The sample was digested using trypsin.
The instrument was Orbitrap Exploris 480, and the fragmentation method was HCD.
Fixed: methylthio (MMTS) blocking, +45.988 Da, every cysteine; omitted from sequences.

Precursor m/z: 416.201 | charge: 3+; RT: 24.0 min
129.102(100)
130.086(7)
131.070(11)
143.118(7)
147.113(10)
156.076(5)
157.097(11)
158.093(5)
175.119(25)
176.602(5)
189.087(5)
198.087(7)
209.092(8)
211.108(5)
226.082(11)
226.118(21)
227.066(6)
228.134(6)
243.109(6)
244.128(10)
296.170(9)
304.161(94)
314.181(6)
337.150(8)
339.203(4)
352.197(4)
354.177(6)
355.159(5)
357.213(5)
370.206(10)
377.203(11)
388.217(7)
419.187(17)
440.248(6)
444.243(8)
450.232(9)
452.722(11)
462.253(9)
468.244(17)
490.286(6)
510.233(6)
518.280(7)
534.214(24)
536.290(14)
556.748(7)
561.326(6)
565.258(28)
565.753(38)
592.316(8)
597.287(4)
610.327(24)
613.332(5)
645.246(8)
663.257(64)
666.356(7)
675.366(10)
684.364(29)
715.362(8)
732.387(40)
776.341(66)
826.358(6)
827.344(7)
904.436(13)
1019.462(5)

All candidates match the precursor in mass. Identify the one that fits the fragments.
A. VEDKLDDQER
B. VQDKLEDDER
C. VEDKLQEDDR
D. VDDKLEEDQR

The answer is B. Matched fragment ions of the b and y series: 2 for A, 11 for B, 2 for C and 1 for D.

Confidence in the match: very high, 99%
Peak identities:
y1-NH3 158.093
y1 175.119
b2-NH3 211.108
b2 228.134
DK internal 244.128
y2 304.161
DKL internal 357.213
y3 419.187
y7^2 452.722
y8^2 510.233
y4 534.214
y9-H2O^2 565.258
y9-NH3^2 565.753
y5-H2O 645.246
y5 663.257
y6 776.341
y7 904.436
y8 1019.462